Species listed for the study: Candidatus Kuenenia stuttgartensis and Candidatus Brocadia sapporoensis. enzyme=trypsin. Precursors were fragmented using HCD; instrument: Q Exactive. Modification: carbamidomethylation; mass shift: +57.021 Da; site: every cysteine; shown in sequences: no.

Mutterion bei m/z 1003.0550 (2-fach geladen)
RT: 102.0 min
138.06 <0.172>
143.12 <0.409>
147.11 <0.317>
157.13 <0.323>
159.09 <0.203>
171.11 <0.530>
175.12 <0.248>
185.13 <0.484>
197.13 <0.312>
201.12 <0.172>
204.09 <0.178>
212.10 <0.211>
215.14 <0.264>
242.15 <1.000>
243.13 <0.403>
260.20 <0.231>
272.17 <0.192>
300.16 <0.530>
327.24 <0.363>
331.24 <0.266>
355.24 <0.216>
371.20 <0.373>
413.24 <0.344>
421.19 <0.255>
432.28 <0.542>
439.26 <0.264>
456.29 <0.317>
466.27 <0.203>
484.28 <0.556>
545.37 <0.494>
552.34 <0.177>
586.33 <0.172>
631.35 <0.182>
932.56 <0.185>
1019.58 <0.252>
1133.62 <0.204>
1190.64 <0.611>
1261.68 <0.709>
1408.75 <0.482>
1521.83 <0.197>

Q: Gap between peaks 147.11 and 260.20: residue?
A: Gap: 113.09 | Match: leucine or isoleucine (L/I) | Residue mass: 113.08

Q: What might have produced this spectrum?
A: ALGLELFAGNSSSNVLTAIK
Confidence in the match: 99%

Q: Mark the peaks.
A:
  143.12 int(LG-CO)
  147.11 y1+
  157.13 a2+
  171.11 int(LG)
  185.13 b2+
  197.13 int(LT-H2O)
  215.14 int(LT)
  242.15 b3+
  243.13 int(LE)
  260.20 y2+
  300.16 int(GLE)
  327.24 a4+
  331.24 y3+
  355.24 b4+
  413.24 int(LGLE)
  432.28 y4+
  456.29 a5+
  466.27 b5-H2O+
  484.28 b5+
  545.37 y5+
  1019.58 y10+
  1133.62 y11+
  1190.64 y12+
  1261.68 y13+
  1408.75 y14+
  1521.83 y15+

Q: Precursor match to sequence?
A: The computed m/z is 1003.0519; the error is therefore +3.1 ppm.